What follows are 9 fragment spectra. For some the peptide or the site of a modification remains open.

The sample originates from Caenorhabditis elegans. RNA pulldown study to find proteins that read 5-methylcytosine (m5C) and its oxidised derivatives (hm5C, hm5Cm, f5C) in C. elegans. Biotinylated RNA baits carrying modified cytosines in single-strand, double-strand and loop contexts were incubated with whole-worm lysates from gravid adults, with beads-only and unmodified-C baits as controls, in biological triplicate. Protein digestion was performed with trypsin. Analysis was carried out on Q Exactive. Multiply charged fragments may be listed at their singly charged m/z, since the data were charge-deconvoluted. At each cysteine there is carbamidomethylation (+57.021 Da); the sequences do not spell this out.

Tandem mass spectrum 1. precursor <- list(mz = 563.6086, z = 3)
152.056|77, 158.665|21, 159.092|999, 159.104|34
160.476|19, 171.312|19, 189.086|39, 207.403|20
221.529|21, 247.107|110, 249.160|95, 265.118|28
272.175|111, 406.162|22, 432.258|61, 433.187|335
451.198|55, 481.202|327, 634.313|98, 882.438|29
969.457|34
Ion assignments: 432.258 (y4) | 634.313 (y6) | 882.438 (y8) | 969.457 (y9) | 249.160 (a2)
Candidates, best first:
  YISENISFTSDSIGR (prob. 90%)
Calculated mass: 1687.8053 Da | Organism: Caenorhabditis elegans

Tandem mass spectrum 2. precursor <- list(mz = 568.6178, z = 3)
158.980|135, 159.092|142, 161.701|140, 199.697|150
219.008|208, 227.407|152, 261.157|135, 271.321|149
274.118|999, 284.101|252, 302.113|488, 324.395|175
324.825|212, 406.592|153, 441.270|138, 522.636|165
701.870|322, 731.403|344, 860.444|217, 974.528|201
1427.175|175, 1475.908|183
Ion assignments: 731.403 (y6) | 860.444 (y7) | 701.870 (y12++) | 302.113 (b2) | 284.101 (b2-H2O) | 274.118 (a2) | 159.092 (imm(W))
Candidates, best first:
  DWVGSWLEGLEREK (prob. 60%)
  other (prob. 40%)

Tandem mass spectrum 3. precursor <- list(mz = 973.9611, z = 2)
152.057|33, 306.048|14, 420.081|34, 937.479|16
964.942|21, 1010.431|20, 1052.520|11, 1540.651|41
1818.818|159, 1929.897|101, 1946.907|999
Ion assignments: 937.479 (y7) | 1052.520 (y8) | 1010.431 (b8) | 1540.651 (b12) | 964.942 (precursor-H2O++) | 1946.907 (precursor)
Candidates, best first:
  [Gln->pyro-Glu]-QQQQQRDDVCRDFLK (prob. 60%)
  other (prob. 40%)

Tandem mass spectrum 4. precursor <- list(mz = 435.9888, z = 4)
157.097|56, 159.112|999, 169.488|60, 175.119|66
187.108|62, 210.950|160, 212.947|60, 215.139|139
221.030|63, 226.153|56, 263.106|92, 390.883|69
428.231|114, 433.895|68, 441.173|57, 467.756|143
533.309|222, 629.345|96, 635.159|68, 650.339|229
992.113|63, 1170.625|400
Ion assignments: 175.119 (y1) | 467.756 (y8++) | 1170.625 (y10) | 390.883 (y10+++) | 650.339 (y11++) | 433.895 (y11+++) | 187.108 (b2) | 159.112 (a2) | 157.097 (internal-VG) | 215.139 (internal-LT)
Candidates, best first:
  SVGVVEHVTSLTNSRR (prob. 90%)
Calculated mass: 1739.9278 Da | Organism: Caenorhabditis elegans

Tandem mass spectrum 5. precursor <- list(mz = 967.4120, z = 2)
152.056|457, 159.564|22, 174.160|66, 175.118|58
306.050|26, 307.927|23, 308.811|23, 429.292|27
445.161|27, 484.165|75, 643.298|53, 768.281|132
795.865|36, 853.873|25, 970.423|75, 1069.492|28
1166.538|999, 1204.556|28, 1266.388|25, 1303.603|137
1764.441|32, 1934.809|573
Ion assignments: 175.118 (y1) | 970.423 (y7) | 1069.492 (y8) | 1166.538 (y9) | 1303.603 (y10) | 795.865 (y13++) | 445.161 (b4) | 768.281 (b7) | 643.298 (y10-H2O++) | 484.165 (b5-H2O)
Candidates, best first:
  [Acetyl]-ADDTGEHPVCFNCTLR (prob. 90%)
Calculated mass: 1932.8094 Da | Organism: Caenorhabditis elegans

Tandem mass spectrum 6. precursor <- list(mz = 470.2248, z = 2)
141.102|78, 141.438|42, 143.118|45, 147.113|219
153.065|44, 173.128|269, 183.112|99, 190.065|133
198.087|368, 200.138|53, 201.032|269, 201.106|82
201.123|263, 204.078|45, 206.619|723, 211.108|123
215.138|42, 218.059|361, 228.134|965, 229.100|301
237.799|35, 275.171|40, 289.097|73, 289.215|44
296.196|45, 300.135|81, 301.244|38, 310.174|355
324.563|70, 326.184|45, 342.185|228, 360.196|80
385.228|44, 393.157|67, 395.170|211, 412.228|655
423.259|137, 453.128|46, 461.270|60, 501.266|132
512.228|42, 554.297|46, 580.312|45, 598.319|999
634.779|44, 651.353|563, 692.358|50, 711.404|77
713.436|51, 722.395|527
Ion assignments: 147.113 (y1) | 310.174 (y2) | 423.259 (y3) | 554.297 (y4) | 651.353 (y5) | 326.184 (y5++) | 722.395 (y6) | 218.059 (b2) | 289.097 (b3) | 190.065 (a2) | 300.135 (internal-APM) | 342.185 (internal-PMI)
Candidates, best first:
  GCAPMIYK (prob. 99%)
Calculated mass: 938.4354 Da

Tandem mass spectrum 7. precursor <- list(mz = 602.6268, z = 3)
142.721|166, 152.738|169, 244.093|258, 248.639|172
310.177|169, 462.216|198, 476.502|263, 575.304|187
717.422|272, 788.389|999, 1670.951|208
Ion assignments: 462.216 (y4) | 575.304 (y5) | 244.093 (b2)
Candidates, best first:
  DQVDEETLTSILGEEK (prob. 60%)
  other (prob. 40%)

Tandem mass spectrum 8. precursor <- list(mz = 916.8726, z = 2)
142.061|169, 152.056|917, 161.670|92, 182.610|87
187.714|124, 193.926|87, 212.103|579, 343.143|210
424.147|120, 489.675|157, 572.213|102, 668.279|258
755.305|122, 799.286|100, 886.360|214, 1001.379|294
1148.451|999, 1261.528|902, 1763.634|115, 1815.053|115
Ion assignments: 668.279 (y5) | 755.305 (y6) | 886.360 (y7) | 1001.379 (y8) | 1148.451 (y9) | 1261.528 (y10) | 572.213 (b5) | 424.147 (b4-NH3) | 212.103 (internal-NP) | 343.143 (internal-PNM)
Candidates, best first:
  DNPNMLFDMSGFECR (prob. 90%)
Calculated mass: 1831.7328 Da | Organism: Caenorhabditis elegans

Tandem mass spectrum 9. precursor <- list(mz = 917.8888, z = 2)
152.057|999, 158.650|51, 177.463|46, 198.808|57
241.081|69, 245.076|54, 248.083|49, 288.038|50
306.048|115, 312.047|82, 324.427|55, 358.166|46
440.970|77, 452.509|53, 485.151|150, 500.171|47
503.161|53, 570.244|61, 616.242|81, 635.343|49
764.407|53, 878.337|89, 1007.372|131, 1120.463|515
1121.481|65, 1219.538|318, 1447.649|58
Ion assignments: 878.337 (y7) | 1007.372 (y8) | 1120.463 (y9) | 1219.538 (y10) | 1447.649 (y12) | 503.161 (b4) | 616.242 (b5) | 241.081 (b2-H2O) | 485.151 (b4-H2O) | 245.076 (internal-ED)
Candidates, best first:
  EEEDIVIEENEDEDK (prob. 90%)
Calculated mass: 1833.7640 Da | Organism: Caenorhabditis elegans